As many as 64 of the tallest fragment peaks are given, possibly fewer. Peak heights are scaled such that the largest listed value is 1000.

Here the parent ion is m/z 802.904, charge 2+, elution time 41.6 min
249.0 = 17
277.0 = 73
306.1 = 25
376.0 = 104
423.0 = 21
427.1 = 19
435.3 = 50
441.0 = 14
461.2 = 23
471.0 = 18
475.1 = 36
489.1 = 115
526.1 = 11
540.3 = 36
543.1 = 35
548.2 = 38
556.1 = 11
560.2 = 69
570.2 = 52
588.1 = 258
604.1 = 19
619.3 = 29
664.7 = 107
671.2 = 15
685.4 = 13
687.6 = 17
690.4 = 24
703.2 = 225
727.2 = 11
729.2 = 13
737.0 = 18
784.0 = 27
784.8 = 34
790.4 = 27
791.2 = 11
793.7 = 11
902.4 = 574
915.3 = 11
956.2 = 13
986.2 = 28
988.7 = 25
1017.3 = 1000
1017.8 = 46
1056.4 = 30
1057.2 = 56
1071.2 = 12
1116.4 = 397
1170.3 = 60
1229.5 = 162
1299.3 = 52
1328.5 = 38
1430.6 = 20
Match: FEVLVDPDAALEMR
ID confidence: 99%
Next best: n/a
Formula: C71H113N17O23S | Cleavages seen: 11 of 13 | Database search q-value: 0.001 | Protein match: Ribosome maturation protein Sdo1 (sdo1, Q9HQ87) | Location: 19-32 | Species: Halobacterium salinarum | Residues whose order the peaks leave open: F1-E2, P7-D8
What each peak is: 1017.3 -> y9; 902.4 -> y8; 1116.4 -> y10; 588.1 -> b5; 703.2 -> b6; 1229.5 -> y11; 489.1 -> b4; 664.7 -> y12++; 376.0 -> b3; 277.0 -> b2; 560.2 -> a5; 1170.3 -> b11; 1057.2 -> b10; 570.2 -> b5-H2O; 1299.3 -> b12; 435.3 -> y3; 1328.5 -> y12; 548.2 -> y4; 619.3 -> y5; 986.2 -> b9; 306.1 -> y2; 690.4 -> y6; 461.2 -> a4; 1430.6 -> b13; 915.3 -> b8

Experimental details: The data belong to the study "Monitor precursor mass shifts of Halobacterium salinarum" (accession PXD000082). Species listed for the study: Halobacterium salinarum and Homo sapiens. Cells lysed; gas vesicles removed by flotation and ultracentrifugation (GV-depleted lysate); proteins trypsin-digested, C18 spin-column cleanup; LC-MS/MS on LTQ-Orbitrap XL, SEQUEST search. Sample details: strain: NRC-1; material: gas vesicle-depleted cell lysate; medium: complex Halobacterium medium with trace metals (CM+). The proteins underwent trypsin digestion. MS/MS fragmentation: CID. Expect fragment mass errors of up to 0.5 m/z.